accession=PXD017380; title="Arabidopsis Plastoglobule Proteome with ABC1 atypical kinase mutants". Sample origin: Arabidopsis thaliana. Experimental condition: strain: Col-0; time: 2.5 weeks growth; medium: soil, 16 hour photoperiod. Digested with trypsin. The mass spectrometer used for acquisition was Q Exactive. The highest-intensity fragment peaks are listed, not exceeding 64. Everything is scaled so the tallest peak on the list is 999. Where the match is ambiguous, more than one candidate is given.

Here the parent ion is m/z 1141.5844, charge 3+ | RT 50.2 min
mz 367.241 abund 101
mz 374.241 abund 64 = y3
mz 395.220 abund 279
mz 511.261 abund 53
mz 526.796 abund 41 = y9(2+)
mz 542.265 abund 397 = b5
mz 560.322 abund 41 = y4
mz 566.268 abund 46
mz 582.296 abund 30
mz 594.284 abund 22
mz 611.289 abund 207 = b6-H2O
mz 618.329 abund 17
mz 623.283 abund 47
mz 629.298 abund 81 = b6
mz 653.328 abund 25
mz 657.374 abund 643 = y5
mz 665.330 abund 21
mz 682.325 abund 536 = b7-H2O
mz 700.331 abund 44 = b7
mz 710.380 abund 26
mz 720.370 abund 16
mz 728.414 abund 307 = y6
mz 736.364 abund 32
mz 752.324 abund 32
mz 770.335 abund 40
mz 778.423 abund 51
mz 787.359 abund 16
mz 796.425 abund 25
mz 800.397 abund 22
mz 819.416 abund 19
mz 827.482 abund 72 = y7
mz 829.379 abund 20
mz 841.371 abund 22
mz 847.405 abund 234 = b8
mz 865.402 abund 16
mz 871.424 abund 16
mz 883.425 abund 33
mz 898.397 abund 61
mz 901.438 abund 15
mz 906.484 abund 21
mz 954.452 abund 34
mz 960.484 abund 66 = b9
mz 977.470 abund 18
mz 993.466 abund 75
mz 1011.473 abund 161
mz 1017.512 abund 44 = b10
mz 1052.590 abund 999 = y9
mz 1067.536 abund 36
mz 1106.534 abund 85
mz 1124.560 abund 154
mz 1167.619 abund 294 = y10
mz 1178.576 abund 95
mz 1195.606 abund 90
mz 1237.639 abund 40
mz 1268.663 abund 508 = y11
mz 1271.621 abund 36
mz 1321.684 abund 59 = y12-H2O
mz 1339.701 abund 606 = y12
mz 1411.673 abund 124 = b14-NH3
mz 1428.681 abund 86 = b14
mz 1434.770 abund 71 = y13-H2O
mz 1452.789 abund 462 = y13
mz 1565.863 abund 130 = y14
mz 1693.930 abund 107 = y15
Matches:
1) [Gln->pyro-Glu]-QLAVM[Oxidation]SAFLGPDQAATEQLLATDPQVAPWVQK, 99%
Calculated monoisotopic mass: 3421.7228 Da
Precursor mass error: +2.5 ppm
Intensity explained: 76%
Bonds covered: 19 of 31
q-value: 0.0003
Observed mass: 3421.731 Da
Residues whose order the peaks leave open: Q1-M5, P11-A14, A15-E17, P24-Q25, V30-K32